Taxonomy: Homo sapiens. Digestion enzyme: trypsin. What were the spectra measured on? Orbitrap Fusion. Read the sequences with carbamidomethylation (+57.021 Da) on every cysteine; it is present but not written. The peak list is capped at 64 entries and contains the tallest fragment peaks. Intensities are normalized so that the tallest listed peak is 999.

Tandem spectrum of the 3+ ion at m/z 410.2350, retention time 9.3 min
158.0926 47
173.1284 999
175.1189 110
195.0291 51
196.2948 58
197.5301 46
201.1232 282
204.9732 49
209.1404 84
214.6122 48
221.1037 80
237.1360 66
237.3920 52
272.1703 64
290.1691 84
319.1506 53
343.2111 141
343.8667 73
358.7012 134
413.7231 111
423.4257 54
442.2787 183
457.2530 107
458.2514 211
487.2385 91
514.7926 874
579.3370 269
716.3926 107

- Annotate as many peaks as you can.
  175.1189 (y1), 272.1703 (y2), 343.2111 (y3), 442.2787 (y4), 579.3370 (y5), 290.1691 (y5 2+), 716.3926 (y6), 358.7012 (y6 2+), 458.2514 (y8 2+), 514.7926 (y9 2+), 201.1232 (b2), 158.0926 (y1-NH3), 173.1284 (a2), 209.1404 (internal-HV-CO), 237.1360 (internal-HV)

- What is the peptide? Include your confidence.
  TVIAQHHVAPR, probability 99%

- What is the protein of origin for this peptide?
  F-box only protein 50 (NCCRP1, Q6ZVX7), residues 207 to 217.